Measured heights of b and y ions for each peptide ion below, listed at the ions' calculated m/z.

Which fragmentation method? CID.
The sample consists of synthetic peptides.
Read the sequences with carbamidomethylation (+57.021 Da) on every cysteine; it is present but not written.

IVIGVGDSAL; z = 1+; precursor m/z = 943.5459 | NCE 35
mz 383.265 intensity 50 [b(4)+] / mz 462.219 intensity 30 [y(5)+] / mz 482.334 intensity 170 [b(5)+] / mz 539.355 intensity 60 [b(6)+] / mz 561.288 intensity 100 [y(6)+] / mz 618.309 intensity 510 [y(7)+]
mz 654.382 intensity 190 [b(7)+] / mz 731.393 intensity 680 [y(8)+] / mz 741.414 intensity 280 [b(8)+] / mz 812.451 intensity 1000 [b(9)+] / mz 830.462 intensity 20 [y(9)+]

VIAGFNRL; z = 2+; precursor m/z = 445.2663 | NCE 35
mz 213.160 intensity 300 [b(2)+] / mz 284.197 intensity 70 [b(3)+] / mz 339.190 intensity 60 [y(6)++] / mz 341.218 intensity 20 [b(4)+] / mz 379.719 intensity 50 [b(7)++] / mz 395.732 intensity 30 [y(7)++]
mz 402.246 intensity 50 [y(3)+] / mz 488.287 intensity 20 [b(5)+] / mz 549.314 intensity 60 [y(4)+] / mz 606.336 intensity 170 [y(5)+] / mz 677.373 intensity 1000 [y(6)+] / mz 790.457 intensity 10 [y(7)+]

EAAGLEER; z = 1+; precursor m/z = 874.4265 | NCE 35
mz 304.162 intensity 340 [y(2)+] / mz 329.146 intensity 20 [b(4)+] / mz 433.204 intensity 30 [y(3)+] / mz 442.230 intensity 20 [b(5)+] / mz 546.288 intensity 30 [y(4)+] / mz 571.272 intensity 40 [b(6)+]
mz 603.310 intensity 100 [y(5)+] / mz 674.347 intensity 180 [y(6)+] / mz 700.315 intensity 50 [b(7)+] / mz 745.384 intensity 1000 [y(7)+]

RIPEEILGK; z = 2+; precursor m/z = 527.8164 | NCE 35
mz 204.134 intensity 360 [y(2)+] / mz 270.192 intensity 80 [b(2)+] / mz 317.218 intensity 390 [y(3)+] / mz 369.711 intensity 30 [b(6)++] / mz 393.224 intensity 10 [y(7)++] / mz 426.253 intensity 20 [b(7)++]
mz 430.302 intensity 260 [y(4)+] / mz 454.764 intensity 20 [b(8)++] / mz 496.288 intensity 190 [b(4)+] / mz 559.345 intensity 130 [y(5)+] / mz 625.330 intensity 540 [b(5)+] / mz 688.388 intensity 10 [y(6)+]
mz 738.414 intensity 710 [b(6)+] / mz 785.440 intensity 180 [y(7)+] / mz 851.499 intensity 1000 [b(7)+] / mz 898.524 intensity 70 [y(8)+] / mz 908.520 intensity 450 [b(8)+]

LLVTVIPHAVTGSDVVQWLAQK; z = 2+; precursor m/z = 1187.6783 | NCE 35
mz 427.292 intensity 50 [b(4)+] / mz 459.293 intensity 30 [y(4)+] / mz 526.360 intensity 100 [b(5)+] / mz 601.369 intensity 30 [b(12)++] / mz 615.828 intensity 20 [y(11)++] / mz 639.444 intensity 30 [b(6)+]
mz 645.372 intensity 30 [y(5)+] / mz 666.351 intensity 20 [y(12)++] / mz 715.886 intensity 10 [y(13)++] / mz 736.497 intensity 10 [b(7)+] / mz 751.932 intensity 20 [b(15)++] / mz 773.430 intensity 50 [y(6)+]
mz 801.467 intensity 10 [b(16)++] / mz 819.934 intensity 30 [y(15)++] / mz 865.496 intensity 20 [b(17)++] / mz 868.460 intensity 190 [y(16)++] / mz 872.499 intensity 50 [y(7)+] / mz 873.556 intensity 50 [b(8)+]
mz 925.002 intensity 60 [y(17)++] / mz 944.593 intensity 150 [b(9)+] / mz 958.536 intensity 40 [b(18)++] / mz 971.567 intensity 80 [y(8)+] / mz 974.536 intensity 30 [y(18)++] / mz 1025.060 intensity 40 [y(19)++]
mz 1043.661 intensity 110 [b(10)+] / mz 1050.596 intensity 20 [b(20)++] / mz 1074.594 intensity 120 [y(20)++] / mz 1086.594 intensity 100 [y(9)+] / mz 1114.625 intensity 90 [b(21)++] / mz 1131.136 intensity 50 [y(21)++]
mz 1144.709 intensity 250 [b(11)+] / mz 1173.626 intensity 30 [y(10)+] / mz 1201.730 intensity 10 [b(12)+] / mz 1230.648 intensity 110 [y(11)+] / mz 1288.762 intensity 20 [b(13)+] / mz 1331.695 intensity 160 [y(12)+]
mz 1403.789 intensity 60 [b(14)+] / mz 1430.764 intensity 130 [y(13)+] / mz 1501.801 intensity 110 [y(14)+] / mz 1502.858 intensity 100 [b(15)+] / mz 1601.926 intensity 70 [b(16)+] / mz 1638.860 intensity 30 [y(15)+]
mz 1729.985 intensity 50 [b(17)+] / mz 1735.913 intensity 1000 [y(16)+] / mz 1848.997 intensity 110 [y(17)+] / mz 1916.064 intensity 30 [b(18)+]

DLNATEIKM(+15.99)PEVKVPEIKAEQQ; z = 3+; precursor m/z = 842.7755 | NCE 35
mz 343.161 intensity 30 [b(3)+] / mz 414.198 intensity 40 [b(4)+] / mz 471.748 intensity 30 [y(8)++] / mz 475.215 intensity 10 [y(4)+] / mz 515.246 intensity 20 [b(5)+] / mz 521.282 intensity 40 [y(9)++]
mz 585.330 intensity 20 [y(10)++] / mz 603.310 intensity 40 [y(5)+] / mz 629.803 intensity 20 [b(11)++] / mz 634.864 intensity 60 [y(11)++] / mz 644.289 intensity 40 [b(6)+] / mz 679.337 intensity 50 [b(12)++]
mz 699.385 intensity 40 [y(12)++] / mz 716.394 intensity 70 [y(6)+] / mz 743.385 intensity 40 [b(13)++] / mz 747.912 intensity 50 [y(13)++] / mz 757.373 intensity 70 [b(7)+] / mz 792.919 intensity 480 [b(14)++]
mz 821.429 intensity 440 [y(14)++] / mz 885.468 intensity 100 [b(8)+] / mz 905.966 intensity 40 [b(16)++] / mz 942.019 intensity 100 [y(16)++] / mz 942.489 intensity 1000 [y(8)+] / mz 962.508 intensity 40 [b(17)++]
mz 1006.540 intensity 100 [y(17)++] / mz 1026.556 intensity 40 [b(18)++] / mz 1032.503 intensity 50 [b(9)+] / mz 1041.557 intensity 140 [y(9)+] / mz 1057.064 intensity 170 [y(18)++] / mz 1062.074 intensity 20 [b(19)++]
mz 1092.583 intensity 60 [y(19)++] / mz 1126.596 intensity 80 [b(20)++] / mz 1129.556 intensity 30 [b(10)+] / mz 1149.604 intensity 40 [y(20)++] / mz 1169.652 intensity 40 [y(10)+] / mz 1190.625 intensity 70 [b(21)++]
mz 1258.598 intensity 50 [b(11)+] / mz 1268.721 intensity 10 [y(11)+] / mz 1357.667 intensity 70 [b(12)+] / mz 1494.816 intensity 20 [y(13)+]

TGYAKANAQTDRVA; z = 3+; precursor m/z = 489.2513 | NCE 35
mz 159.076 intensity 70 [b(2)+] / mz 281.153 intensity 30 [y(5)++] / mz 322.140 intensity 120 [b(3)+] / mz 345.224 intensity 60 [y(3)+] / mz 380.701 intensity 60 [y(7)++] / mz 389.198 intensity 50 [b(8)++]
mz 393.177 intensity 40 [b(4)+] / mz 453.227 intensity 150 [b(9)++] / mz 460.251 intensity 160 [y(4)+] / mz 473.241 intensity 10 [y(9)++] / mz 503.751 intensity 40 [b(10)++] / mz 537.289 intensity 100 [y(10)++]
mz 561.299 intensity 380 [y(5)+] / mz 572.807 intensity 380 [y(11)++] / mz 639.315 intensity 40 [b(12)++] / mz 654.339 intensity 1000 [y(12)++] / mz 682.849 intensity 240 [y(13)++] / mz 689.358 intensity 190 [y(6)+]
mz 706.352 intensity 40 [b(7)+] / mz 760.395 intensity 20 [y(7)+] / mz 777.389 intensity 40 [b(8)+] / mz 905.448 intensity 20 [b(9)+]

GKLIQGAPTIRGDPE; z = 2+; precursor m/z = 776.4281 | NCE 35
mz 245.113 intensity 50 [y(2)+] / mz 299.208 intensity 30 [b(3)+] / mz 412.292 intensity 60 [b(4)+] / mz 540.350 intensity 30 [b(5)+] / mz 568.351 intensity 20 [b(11)++] / mz 573.263 intensity 30 [y(5)+]
mz 597.372 intensity 20 [b(6)+] / mz 654.375 intensity 1000 [b(13)++] / mz 668.409 intensity 120 [b(7)+] / mz 683.870 intensity 20 [y(13)++] / mz 686.347 intensity 10 [y(6)+] / mz 702.902 intensity 40 [b(14)++]
mz 747.917 intensity 20 [y(14)++] / mz 866.509 intensity 10 [b(9)+] / mz 884.447 intensity 310 [y(8)+] / mz 955.484 intensity 60 [y(9)+] / mz 979.594 intensity 30 [b(10)+] / mz 1012.506 intensity 290 [y(10)+]
mz 1135.695 intensity 20 [b(11)+] / mz 1140.564 intensity 130 [y(11)+] / mz 1253.648 intensity 70 [y(12)+] / mz 1307.743 intensity 210 [b(13)+] / mz 1366.733 intensity 30 [y(13)+]

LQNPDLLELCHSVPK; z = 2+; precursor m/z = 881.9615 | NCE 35
mz 343.234 intensity 70 [y(3)+] / mz 356.193 intensity 100 [b(3)+] / mz 420.723 intensity 20 [y(7)++] / mz 430.266 intensity 70 [y(4)+] / mz 453.246 intensity 10 [b(4)+] / mz 485.245 intensity 30 [y(8)++]
mz 541.787 intensity 30 [y(9)++] / mz 567.325 intensity 120 [y(5)+] / mz 568.273 intensity 90 [b(5)+] / mz 598.329 intensity 60 [y(10)++] / mz 655.842 intensity 80 [y(11)++] / mz 667.332 intensity 20 [b(11)++]
mz 681.357 intensity 140 [b(6)+] / mz 704.369 intensity 390 [y(12)++] / mz 710.848 intensity 50 [b(12)++] / mz 727.356 intensity 200 [y(6)+] / mz 760.382 intensity 70 [b(13)++] / mz 761.390 intensity 1000 [y(13)++]
mz 794.441 intensity 130 [b(7)+] / mz 808.909 intensity 60 [b(14)++] / mz 825.419 intensity 120 [y(14)++] / mz 840.440 intensity 340 [y(7)+] / mz 923.483 intensity 90 [b(8)+] / mz 969.482 intensity 540 [y(8)+]
mz 1036.567 intensity 70 [b(9)+] / mz 1082.566 intensity 380 [y(9)+] / mz 1195.650 intensity 230 [y(10)+] / mz 1196.598 intensity 140 [b(10)+] / mz 1310.677 intensity 70 [y(11)+] / mz 1333.657 intensity 90 [b(11)+]
mz 1407.730 intensity 650 [y(12)+] / mz 1420.689 intensity 100 [b(12)+] / mz 1519.757 intensity 640 [b(13)+] / mz 1521.773 intensity 270 [y(13)+] / mz 1616.810 intensity 40 [b(14)+]

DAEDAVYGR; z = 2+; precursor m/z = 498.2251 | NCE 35
mz 175.119 intensity 50 [y(1)+] / mz 187.071 intensity 190 [b(2)+] / mz 232.140 intensity 220 [y(2)+] / mz 316.114 intensity 230 [b(3)+] / mz 395.204 intensity 1000 [y(3)+] / mz 405.193 intensity 170 [y(7)++]
mz 431.141 intensity 210 [b(4)+] / mz 440.712 intensity 20 [y(8)++] / mz 494.272 intensity 180 [y(4)+] / mz 565.309 intensity 270 [y(5)+] / mz 601.246 intensity 710 [b(6)+] / mz 680.336 intensity 520 [y(6)+]
mz 764.310 intensity 200 [b(7)+] / mz 809.379 intensity 320 [y(7)+] / mz 821.331 intensity 30 [b(8)+]

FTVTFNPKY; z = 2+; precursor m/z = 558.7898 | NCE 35
mz 182.081 intensity 515 [y(1)+] / mz 249.123 intensity 242 [b(2)+] / mz 261.140 intensity 30 [y(4)++] / mz 310.176 intensity 30 [y(2)+] / mz 407.229 intensity 182 [y(3)+] / mz 434.732 intensity 91 [y(7)++]
mz 449.239 intensity 182 [b(4)+] / mz 468.253 intensity 682 [b(8)++] / mz 521.272 intensity 151 [y(4)+] / mz 596.308 intensity 45 [b(5)+] / mz 668.340 intensity 318 [y(5)+] / mz 710.351 intensity 76 [b(6)+]
mz 769.388 intensity 576 [y(6)+] / mz 807.404 intensity 30 [b(7)+] / mz 868.456 intensity 773 [y(7)+] / mz 935.499 intensity 1000 [b(8)+] / mz 969.504 intensity 45 [y(8)+]

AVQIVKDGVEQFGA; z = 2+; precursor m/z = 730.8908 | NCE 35
mz 294.145 intensity 130 [y(3)+] / mz 299.171 intensity 150 [b(3)+] / mz 412.255 intensity 190 [b(4)+] / mz 422.203 intensity 110 [y(4)+] / mz 511.324 intensity 390 [b(5)+] / mz 520.293 intensity 20 [b(10)++]
mz 525.267 intensity 10 [y(10)++] / mz 551.246 intensity 210 [y(5)+] / mz 581.809 intensity 20 [y(11)++] / mz 584.322 intensity 370 [b(11)++] / mz 639.419 intensity 70 [b(6)+] / mz 645.838 intensity 260 [y(12)++]
mz 650.314 intensity 70 [y(6)+] / mz 657.856 intensity 1000 [b(12)++] / mz 686.367 intensity 350 [b(13)++] / mz 695.372 intensity 40 [y(13)++] / mz 707.336 intensity 60 [y(7)+] / mz 754.446 intensity 70 [b(7)+]
mz 811.467 intensity 80 [b(8)+] / mz 822.363 intensity 170 [y(8)+] / mz 910.536 intensity 500 [b(9)+] / mz 950.458 intensity 400 [y(9)+] / mz 1039.578 intensity 280 [b(10)+] / mz 1049.526 intensity 250 [y(10)+]
mz 1162.610 intensity 130 [y(11)+] / mz 1167.637 intensity 380 [b(11)+]